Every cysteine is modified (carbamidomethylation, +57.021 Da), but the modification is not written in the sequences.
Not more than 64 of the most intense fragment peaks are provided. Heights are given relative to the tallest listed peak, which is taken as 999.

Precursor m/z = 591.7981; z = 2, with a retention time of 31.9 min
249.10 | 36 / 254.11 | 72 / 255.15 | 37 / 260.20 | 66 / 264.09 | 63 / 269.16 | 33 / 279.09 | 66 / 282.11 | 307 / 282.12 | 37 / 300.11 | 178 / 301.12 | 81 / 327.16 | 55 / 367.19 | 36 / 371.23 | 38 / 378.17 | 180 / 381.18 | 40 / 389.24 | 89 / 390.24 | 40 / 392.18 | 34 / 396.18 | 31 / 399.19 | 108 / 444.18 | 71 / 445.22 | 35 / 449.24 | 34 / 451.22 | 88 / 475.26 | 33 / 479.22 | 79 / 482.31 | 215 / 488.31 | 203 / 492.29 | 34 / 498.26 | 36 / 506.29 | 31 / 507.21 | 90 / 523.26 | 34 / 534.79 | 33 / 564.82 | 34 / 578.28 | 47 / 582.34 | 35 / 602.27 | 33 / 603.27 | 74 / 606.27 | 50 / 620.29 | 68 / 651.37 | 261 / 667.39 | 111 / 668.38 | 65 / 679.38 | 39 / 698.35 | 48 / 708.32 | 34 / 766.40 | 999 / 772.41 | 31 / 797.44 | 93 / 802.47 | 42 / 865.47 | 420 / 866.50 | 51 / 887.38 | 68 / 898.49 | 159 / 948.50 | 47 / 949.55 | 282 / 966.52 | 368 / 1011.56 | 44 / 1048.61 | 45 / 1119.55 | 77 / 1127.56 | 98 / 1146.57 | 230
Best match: DTTVDYVEIK - 99%
Modifications: none
Formula: C52H83N11O20
Theoretical neutral mass: 1181.5816 Da
Error: +0.1 ppm
Bonds covered: 7 of 9
Organism: Caulobacter vibrioides
Observed mass: 1181.582 Da
Fragment ions: 260.20 [y2]; 371.23 [y3-H2O]; 378.17 [int. VDY]; 389.24 [y3]; 392.18 [int. YVE]; 399.19 [b4-H2O]; 479.22 [int. TVDY]; 488.31 [y4]; 507.21 [int. DYVE]; 651.37 [y5]; 766.40 [y6]; 865.47 [y7]; 948.50 [y8-H2O]; 966.52 [y8]

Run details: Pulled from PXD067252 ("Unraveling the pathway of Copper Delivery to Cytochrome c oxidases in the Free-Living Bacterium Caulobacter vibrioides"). The sample originates from Caulobacter vibrioides NA1000. Experimental condition: strain: NA1000; material: whole cells. The sample was digested using trypsin. The mass spectrometer used for acquisition was timsTOF Pro.